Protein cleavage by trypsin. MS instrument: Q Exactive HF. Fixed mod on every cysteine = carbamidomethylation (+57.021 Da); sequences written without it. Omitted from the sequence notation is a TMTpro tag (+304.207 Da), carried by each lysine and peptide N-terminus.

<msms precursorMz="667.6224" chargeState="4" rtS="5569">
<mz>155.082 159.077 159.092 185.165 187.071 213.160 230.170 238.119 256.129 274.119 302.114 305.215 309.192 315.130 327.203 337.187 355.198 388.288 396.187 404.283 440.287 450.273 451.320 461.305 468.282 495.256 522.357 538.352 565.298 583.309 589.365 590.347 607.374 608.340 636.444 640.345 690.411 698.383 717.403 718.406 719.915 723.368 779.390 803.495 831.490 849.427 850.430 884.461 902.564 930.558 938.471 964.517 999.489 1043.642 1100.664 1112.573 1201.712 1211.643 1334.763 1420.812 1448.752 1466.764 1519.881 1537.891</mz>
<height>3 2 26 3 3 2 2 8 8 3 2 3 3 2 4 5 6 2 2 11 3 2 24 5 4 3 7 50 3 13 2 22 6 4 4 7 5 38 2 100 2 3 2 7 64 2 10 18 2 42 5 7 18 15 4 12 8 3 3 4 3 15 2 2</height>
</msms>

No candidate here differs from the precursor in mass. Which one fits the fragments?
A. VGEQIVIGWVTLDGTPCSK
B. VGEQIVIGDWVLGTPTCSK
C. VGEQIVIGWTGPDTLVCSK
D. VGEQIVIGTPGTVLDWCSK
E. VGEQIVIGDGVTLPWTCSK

D
Per candidate, the matched b and y ions number 11 for A, 11 for B, 11 for C, 17 for D and 11 for E.

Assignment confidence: very high
Ion assignments: int. PG (155.082) | int. GT (159.077) | imm(W) (159.092) | int. IV-CO (185.165) | int. GE (187.071) | int. IV (213.160) | int. GTP-H2O (238.119) | int. GTP (256.129) | int. DW-CO (274.119) | int. DW (302.114) | tag ion (305.215) | int. GEQ (315.130) | int. PGTV (355.198) | b1 (404.283) | y1 (451.320) | b2 (461.305) | int. PGTVL (468.282) | y2 (538.352) | int. PGTVLD (583.309) | b3 (590.347) | a4 (690.411) | y3 (698.383) | b4 (718.406) | a5 (803.495) | b5 (831.490) | y4 (884.461) | a6 (902.564) | b6 (930.558) | y5 (999.489) | b7 (1043.642) | b8 (1100.664) | y6 (1112.573) | b9 (1201.712) | y7 (1211.643) | y10-H2O (1448.752) | y10 (1466.764) | b13-H2O (1537.891)